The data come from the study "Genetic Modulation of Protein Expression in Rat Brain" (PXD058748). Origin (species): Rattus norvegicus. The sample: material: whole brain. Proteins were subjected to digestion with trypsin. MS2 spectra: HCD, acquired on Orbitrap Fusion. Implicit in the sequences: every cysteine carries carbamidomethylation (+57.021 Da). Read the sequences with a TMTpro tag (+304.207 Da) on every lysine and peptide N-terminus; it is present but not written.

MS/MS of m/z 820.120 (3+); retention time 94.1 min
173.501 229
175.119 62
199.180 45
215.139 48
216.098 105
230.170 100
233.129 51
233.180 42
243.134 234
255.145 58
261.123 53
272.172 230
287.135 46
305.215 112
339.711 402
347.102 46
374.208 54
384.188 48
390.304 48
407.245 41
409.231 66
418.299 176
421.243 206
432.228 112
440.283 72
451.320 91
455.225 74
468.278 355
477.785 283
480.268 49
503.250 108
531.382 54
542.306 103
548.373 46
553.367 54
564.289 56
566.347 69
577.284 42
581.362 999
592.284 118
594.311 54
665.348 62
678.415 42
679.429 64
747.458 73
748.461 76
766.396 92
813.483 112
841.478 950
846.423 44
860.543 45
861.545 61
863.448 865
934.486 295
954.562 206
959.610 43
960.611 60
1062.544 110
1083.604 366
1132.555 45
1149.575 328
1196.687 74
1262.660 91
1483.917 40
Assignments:
* 175.119 = y1
* 215.139 = int(LE-28)
* 216.098 = int(SQ)
* 233.129 = int(PY-28)
* 243.134 = int(LE)
* 255.145 = y2-17
* 261.123 = int(PY)
* 272.172 = y2
* 287.135 = int(SQA)
* 305.215 = whole tag
* 374.208 = int(LPY)
* 384.188 = int(SQAP)
* 409.231 = y3
* 432.228 = y8^2
* 440.283 = a1
* 455.225 = int(PTANA)
* 468.278 = b1
* 480.268 = y4
* 503.250 = int(PYLE)
* 553.367 = a2
* 577.284 = y5-17
* 581.362 = b2
* 592.284 = int(PTANAH)
* 594.311 = y5
* 665.348 = y6
* 678.415 = b3
* 766.396 = y7
* 813.483 = a4
* 841.478 = b4
* 846.423 = y8-17
* 863.448 = y8
* 934.486 = y9
* 954.562 = b5
* 1062.544 = y10
* 1083.604 = b6
* 1132.555 = y11-17
* 1149.575 = y11
* 1196.687 = b7
* 1262.660 = y12
Ranking:
1. YLPYLELLSQAPTANAHPR: confident
Molecular formula: C107[13C]7H177N27[15N]2O31; Calculated monoisotopic mass: 2457.3341 Da; Intensity explained: 73%; Bonds covered: 18 of 18; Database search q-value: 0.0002; Source protein: Receptor-type tyrosine-protein phosphatase N2 (Ptprn2, Q63475); Observed mass: 2457.338 Da; Residues whose order the peaks leave open: none